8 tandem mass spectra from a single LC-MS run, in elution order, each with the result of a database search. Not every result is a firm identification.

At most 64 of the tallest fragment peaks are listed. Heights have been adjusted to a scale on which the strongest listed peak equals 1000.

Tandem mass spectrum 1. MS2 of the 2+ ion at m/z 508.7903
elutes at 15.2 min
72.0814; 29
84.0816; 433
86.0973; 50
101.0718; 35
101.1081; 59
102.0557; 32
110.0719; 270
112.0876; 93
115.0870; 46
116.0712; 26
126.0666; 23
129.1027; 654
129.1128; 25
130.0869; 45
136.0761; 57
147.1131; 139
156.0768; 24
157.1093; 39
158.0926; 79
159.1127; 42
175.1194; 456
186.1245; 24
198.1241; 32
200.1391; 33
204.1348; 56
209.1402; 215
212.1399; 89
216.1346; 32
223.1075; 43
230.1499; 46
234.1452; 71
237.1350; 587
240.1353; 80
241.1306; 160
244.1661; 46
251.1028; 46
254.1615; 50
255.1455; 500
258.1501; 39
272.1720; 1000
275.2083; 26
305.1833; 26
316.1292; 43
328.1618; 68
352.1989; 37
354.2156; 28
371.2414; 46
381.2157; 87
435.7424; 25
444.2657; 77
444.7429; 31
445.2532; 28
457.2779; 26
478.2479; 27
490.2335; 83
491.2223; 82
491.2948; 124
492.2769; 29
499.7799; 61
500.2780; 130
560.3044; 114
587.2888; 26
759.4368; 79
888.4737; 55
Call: KEAKPSATGK
How sure: good
Formula: C43H77N13O15; Mass error: -0.2 ppm; Bonds covered: 6 of 9; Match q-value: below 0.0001; From protein: G2/mitotic-specific cyclin-B1 (CCNB1, P14635); Protein's organism: Homo sapiens; Neutral mass: 1015.566 Da; Residues the ladder does not order: A3-K4, P5-A7
Identified fragments: imm K-NH3 84.0816 | a(1) 101.1081 | imm E 102.0557 | y(1)-H2O 129.1027 | y(1)-NH3 130.0869 | y(1) 147.1131 | y(2)-H2O 186.1245 | y(2) 204.1348 | a(2) 230.1499 | b(2)-H2O 240.1353 | y(3) 305.1833 | b(9)²⁺ 435.7424 | y(9)²⁺ 444.7429 | b(4) 457.2779 | parent-NH3²⁺ 500.2780 | y(6) 560.3044 | y(8) 759.4368 | y(9) 888.4737

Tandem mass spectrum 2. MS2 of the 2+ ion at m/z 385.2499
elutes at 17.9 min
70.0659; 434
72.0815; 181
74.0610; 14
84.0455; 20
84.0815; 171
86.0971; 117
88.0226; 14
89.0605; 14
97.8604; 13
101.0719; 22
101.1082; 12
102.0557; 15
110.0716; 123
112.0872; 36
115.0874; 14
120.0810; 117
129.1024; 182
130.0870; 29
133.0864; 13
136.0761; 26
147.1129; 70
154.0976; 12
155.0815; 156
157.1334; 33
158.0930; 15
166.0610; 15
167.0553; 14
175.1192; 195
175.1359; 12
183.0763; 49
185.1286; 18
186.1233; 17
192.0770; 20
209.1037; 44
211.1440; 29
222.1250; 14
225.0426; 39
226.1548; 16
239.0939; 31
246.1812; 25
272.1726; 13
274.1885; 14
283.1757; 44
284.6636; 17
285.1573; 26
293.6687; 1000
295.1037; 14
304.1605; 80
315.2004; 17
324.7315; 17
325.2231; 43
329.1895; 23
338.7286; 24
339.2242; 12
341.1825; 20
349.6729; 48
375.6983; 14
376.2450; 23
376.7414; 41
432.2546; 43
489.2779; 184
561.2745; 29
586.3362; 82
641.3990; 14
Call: KLVNPAK
How sure: tentative
Neutral mass: 768.485 Da
Identified fragments: imm P 70.0659 | imm V 72.0815 | imm K-NH3 84.0815 | imm L/I 86.0971 | a(1) 101.1082 | y(1)-H2O 129.1024 | y(1)-NH3 130.0870 | y(1) 147.1129 | y(3) 315.2004 | parent-H2O²⁺ 376.2450 | parent-NH3²⁺ 376.7414 | y(6) 641.3990

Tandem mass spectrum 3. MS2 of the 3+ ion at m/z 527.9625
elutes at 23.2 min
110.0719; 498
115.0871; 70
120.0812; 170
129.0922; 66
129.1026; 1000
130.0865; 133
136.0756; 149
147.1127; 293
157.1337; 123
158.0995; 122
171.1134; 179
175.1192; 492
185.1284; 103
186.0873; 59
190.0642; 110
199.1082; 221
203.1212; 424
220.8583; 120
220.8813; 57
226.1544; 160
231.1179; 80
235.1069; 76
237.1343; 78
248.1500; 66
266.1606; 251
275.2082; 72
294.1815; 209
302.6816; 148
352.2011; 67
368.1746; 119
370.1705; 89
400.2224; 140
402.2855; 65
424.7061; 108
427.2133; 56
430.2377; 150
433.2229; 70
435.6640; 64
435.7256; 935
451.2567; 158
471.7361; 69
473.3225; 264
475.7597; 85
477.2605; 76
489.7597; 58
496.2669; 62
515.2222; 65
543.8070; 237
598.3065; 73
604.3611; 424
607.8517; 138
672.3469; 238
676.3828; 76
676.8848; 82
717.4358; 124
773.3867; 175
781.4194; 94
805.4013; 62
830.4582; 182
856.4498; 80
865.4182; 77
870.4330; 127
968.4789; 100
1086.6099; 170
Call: MVHKPSGQIMAVKR
How sure: firm
Formula: C68H120N22O17S2; Mass error: +0.9 ppm; Bonds covered: 8 of 13; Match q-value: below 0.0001; From protein: Dual specificity mitogen-activated protein kinase kinase 4 (MAP2K4, P45985); Protein's organism: Homo sapiens; Neutral mass: 1580.866 Da; Residues the ladder does not order: M1-V2, P5-Q8, V12-K13
Identified fragments: imm H 110.0719 | y(1) 175.1192 | a(2) 203.1212 | b(2) 231.1179 | y(5)²⁺ 302.6816 | b(3) 368.1746 | internal PSGQ 370.1705 | y(3) 402.2855 | b(8)-NH3²⁺ 424.7061 | b(8)²⁺ 433.2229 | y(12)³⁺ 451.2567 | y(4) 473.3225 | b(9)²⁺ 489.7597 | b(4) 496.2669 | y(10)²⁺ 543.8070 | y(5) 604.3611 | y(11)²⁺ 607.8517 | y(12)²⁺ 676.3828 | y(12)²⁺+i 676.8848 | y(6) 717.4358 | b(8) 865.4182 | y(10) 1086.6099

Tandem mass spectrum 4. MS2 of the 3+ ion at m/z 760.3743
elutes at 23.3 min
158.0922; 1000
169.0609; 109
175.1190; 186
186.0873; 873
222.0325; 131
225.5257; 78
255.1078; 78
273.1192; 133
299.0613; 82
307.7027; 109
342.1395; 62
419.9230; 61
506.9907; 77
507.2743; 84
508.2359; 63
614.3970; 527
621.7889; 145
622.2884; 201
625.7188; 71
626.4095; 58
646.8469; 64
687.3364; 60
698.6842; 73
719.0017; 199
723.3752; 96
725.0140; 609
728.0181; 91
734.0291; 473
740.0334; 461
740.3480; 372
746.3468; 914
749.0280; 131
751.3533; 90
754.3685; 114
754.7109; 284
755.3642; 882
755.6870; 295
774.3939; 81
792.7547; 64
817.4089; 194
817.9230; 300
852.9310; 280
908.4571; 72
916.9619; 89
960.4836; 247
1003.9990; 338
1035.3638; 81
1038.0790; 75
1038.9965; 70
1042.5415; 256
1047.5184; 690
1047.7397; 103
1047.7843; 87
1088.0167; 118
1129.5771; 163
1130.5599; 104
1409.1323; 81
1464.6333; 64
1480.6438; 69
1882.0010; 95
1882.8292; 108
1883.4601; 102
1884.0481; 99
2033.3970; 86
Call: NASSSQASTSTKSPSEDPLTRK
How sure: good
Formula: C91H155N29O39; Mass error: -1.2 ppm; Bonds covered: 10 of 21; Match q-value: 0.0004; From protein: Melanoma-associated antigen B2 (MAGEB2, O15479); Protein's organism: Homo sapiens; Neutral mass: 2278.101 Da; Residues the ladder does not order: N1-A2, S8-T9, S10-K12, P14-D17, P18-K22
Identified fragments: a(2) 158.0922 | b(2)-NH3 169.0609 | b(2) 186.0873 | b(3)-H2O 255.1078 | b(3) 273.1192 | y(5)²⁺ 307.7027 | b(4)-H2O 342.1395 | y(5) 614.3970 | y(13)²⁺ 723.3752 | parent-H2O³⁺ 754.3685 | parent-NH3³⁺ 754.7109 | y(15)²⁺ 817.4089 | y(16)²⁺ 852.9310 | y(17)-NH3²⁺ 908.4571 | y(17)²⁺ 916.9619 | y(18)²⁺ 960.4836 | y(19)²⁺ 1003.9990 | y(20)-NH3²⁺ 1038.9965 | y(9) 1042.5415 | y(20)²⁺ 1047.5184 | y(10) 1129.5771

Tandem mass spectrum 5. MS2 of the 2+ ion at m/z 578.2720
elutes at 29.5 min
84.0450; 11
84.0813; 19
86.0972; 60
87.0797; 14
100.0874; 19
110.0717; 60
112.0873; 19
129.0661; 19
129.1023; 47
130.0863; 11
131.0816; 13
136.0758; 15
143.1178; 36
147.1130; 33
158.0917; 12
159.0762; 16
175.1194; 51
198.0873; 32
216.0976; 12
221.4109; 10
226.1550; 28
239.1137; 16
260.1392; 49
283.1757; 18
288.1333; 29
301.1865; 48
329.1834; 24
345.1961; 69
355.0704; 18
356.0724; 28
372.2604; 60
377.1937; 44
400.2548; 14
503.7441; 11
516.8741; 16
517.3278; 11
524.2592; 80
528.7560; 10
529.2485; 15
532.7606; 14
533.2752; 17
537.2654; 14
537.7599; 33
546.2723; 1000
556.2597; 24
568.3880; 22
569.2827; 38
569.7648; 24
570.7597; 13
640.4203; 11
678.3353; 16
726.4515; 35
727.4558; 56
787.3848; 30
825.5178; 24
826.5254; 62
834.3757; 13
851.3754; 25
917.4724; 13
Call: TWDRFQM(ox)R
How sure: good
Formula: C50H74N16O14S; Mass error: +0.3 ppm; Bonds covered: 4 of 7; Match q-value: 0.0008; From protein: Small ribosomal subunit protein uS10 (RPS20, P60866); Protein's organism: Homo sapiens; Neutral mass: 1154.529 Da; Residues the ladder does not order: T1-W2, R4-Q6
Identified fragments: imm Q-NH3 84.0450 | imm R-NH3 112.0873 | y(1)-NH3 158.0917 | y(1) 175.1194 | a(2) 260.1392 | b(2) 288.1333 | y(5)-CH4SO²⁺ 345.1961 | y(5)²⁺ 377.1937 | parent-CH4SO²⁺ 546.2723 | parent-NH3²⁺ 569.7648 | b(6) 834.3757 | y(6)-NH3 851.3754
Likely also present: GTGIVSAPVPKK (2+, m/z 577.35): y(1) 147.1130 | b(2) 159.0762 | b(3) 216.0976 | b(4) 329.1834 | y(3) 372.2604 | y(7) 726.4515 | y(8) 825.5178

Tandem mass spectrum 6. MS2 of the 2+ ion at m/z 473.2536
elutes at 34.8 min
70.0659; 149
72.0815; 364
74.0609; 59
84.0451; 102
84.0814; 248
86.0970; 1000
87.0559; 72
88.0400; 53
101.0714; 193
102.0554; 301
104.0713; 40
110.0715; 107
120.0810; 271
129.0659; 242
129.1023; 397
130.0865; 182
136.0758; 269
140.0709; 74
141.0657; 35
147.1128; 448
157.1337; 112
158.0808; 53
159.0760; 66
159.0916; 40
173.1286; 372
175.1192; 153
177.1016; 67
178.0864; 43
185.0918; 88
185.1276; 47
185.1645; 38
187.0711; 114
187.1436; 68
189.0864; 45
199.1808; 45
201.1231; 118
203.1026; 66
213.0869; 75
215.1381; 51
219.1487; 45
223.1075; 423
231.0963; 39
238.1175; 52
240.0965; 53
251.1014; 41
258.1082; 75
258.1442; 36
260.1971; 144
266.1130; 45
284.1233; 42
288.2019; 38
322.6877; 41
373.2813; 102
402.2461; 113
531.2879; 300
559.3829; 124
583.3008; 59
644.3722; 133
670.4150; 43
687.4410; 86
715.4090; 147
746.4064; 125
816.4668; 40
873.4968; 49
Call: ETALENIR
How sure: firm
Formula: C39H68N12O15; Mass error: -0.1 ppm; Bonds covered: 7 of 7; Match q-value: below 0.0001; From protein: Isoform T1 of Sestrin-1 (SESN1, Q9Y6P5-2); Protein's organism: Homo sapiens; Neutral mass: 944.493 Da; Residues the ladder does not order: none
Identified fragments: imm T 74.0609 | imm E-H2O 84.0451 | imm L/I 86.0970 | imm N 87.0559 | a(1) 102.0554 | y(1) 175.1192 | a(2) 203.1026 | b(2)-H2O 213.0869 | b(2) 231.0963 | b(3)-H2O 284.1233 | y(2) 288.2019 | y(5)²⁺ 322.6877 | y(3) 402.2461 | y(4) 531.2879 | y(5) 644.3722 | y(6) 715.4090 | y(7) 816.4668
Likely also present: AGEQSVLLK (2+, m/z 472.77): b(2) 129.0659 | y(1) 147.1128 | b(3) 258.1082 | y(2) 260.1971 | y(3) 373.2813 | y(5) 559.3829 | y(6) 687.4410

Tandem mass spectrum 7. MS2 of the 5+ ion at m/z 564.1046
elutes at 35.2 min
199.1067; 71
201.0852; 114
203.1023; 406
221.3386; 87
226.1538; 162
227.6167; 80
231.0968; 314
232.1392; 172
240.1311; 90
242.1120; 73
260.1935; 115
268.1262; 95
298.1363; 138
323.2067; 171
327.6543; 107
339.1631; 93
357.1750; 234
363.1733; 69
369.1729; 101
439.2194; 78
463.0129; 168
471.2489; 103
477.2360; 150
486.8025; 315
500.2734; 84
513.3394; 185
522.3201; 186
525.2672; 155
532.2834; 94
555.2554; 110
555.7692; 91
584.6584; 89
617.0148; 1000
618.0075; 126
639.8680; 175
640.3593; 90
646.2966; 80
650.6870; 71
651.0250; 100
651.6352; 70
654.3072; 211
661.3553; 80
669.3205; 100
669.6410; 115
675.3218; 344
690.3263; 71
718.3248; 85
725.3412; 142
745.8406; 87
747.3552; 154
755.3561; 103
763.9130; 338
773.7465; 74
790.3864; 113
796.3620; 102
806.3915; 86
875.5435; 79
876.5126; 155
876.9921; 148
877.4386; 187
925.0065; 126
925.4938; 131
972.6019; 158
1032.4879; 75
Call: AAPSTAPAEATPPKPGEAEAPPKHPGVLK
How sure: good
Formula: C126H202N34O39; Mass error: -0.1 ppm; Bonds covered: 10 of 28; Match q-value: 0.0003; From protein: BAG family molecular chaperone regulator 3 (BAG3, O95817); Protein's organism: Homo sapiens; Neutral mass: 2815.487 Da; Residues the ladder does not order: A1-P3, S4-A10, P13-K14, P15-E19, P22-H24, P25-V27, L28-K29
Identified fragments: b(3) 240.1311 | y(2) 260.1935 | internal PAE 298.1363 | internal PPK 323.2067 | internal APST 357.1750 | internal APAE 369.1729 | y(9)²⁺ 486.8025 | y(5) 513.3394 | y(10)²⁺ 522.3201 | internal PSTAPA 525.2672 | y(17)³⁺ 584.6584 | y(18)³⁺ 617.0148 | y(19)³⁺ 650.6870 | y(19)³⁺+i 651.0250 | y(15)²⁺ 763.9130 | y(8) 875.5435 | y(18)²⁺ 925.0065 | y(9) 972.6019

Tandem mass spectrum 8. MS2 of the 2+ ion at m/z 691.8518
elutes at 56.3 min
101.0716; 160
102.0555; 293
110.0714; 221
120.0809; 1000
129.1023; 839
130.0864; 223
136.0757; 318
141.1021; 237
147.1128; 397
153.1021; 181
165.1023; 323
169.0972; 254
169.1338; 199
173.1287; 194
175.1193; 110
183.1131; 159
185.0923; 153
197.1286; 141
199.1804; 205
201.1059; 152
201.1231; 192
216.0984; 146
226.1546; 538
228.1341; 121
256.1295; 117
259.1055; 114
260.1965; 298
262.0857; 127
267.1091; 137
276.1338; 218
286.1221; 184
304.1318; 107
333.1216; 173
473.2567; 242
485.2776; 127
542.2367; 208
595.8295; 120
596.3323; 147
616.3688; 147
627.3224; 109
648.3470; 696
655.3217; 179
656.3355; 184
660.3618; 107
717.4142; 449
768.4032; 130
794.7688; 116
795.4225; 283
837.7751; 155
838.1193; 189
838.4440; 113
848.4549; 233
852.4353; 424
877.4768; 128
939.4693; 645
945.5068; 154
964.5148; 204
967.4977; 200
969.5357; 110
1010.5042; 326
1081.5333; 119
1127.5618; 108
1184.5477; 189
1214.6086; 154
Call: APSYSGLSMVSGVK
How sure: good
Formula: C60H99N15O20S; Mass error: -1.5 ppm; Bonds covered: 6 of 13; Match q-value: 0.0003; From protein: Spastin (SPAST, Q9UBP0); Protein's organism: Homo sapiens; Neutral mass: 1381.689 Da; Residues the ladder does not order: G6-V13
Identified fragments: y(1)-H2O 129.1023 | y(1)-NH3 130.0864 | imm Y 136.0757 | a(2) 141.1021 | y(1) 147.1128 | b(2) 169.0972 | a(3) 228.1341 | b(3) 256.1295 | y(13)²⁺ 656.3355 | y(9) 877.4768 | y(10) 964.5148 | y(12) 1214.6086
Likely also present: FQEHIIQAPKPVEAIKRPSPDEPMTNLELK (5+, m/z 691.97): y(2) 260.1965 | b(2) 276.1338 | b(4) 542.2367 | y(5) 616.3688 | b(5) 655.3217 | y(6) 717.4142 | b(6) 768.4032 | y(7) 848.4549 | y(8) 945.5068 | b(8) 967.4977

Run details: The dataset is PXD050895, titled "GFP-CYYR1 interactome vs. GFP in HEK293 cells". Sample source (organism): Homo sapiens. Recorded for this sample: strain: HEK293; material: cell lysate; extract: GFP-Trap affinity pull-down. Proteolysis was carried out with trypsin. Fragmentation by HCD; spectra measured on Q Exactive HF-X.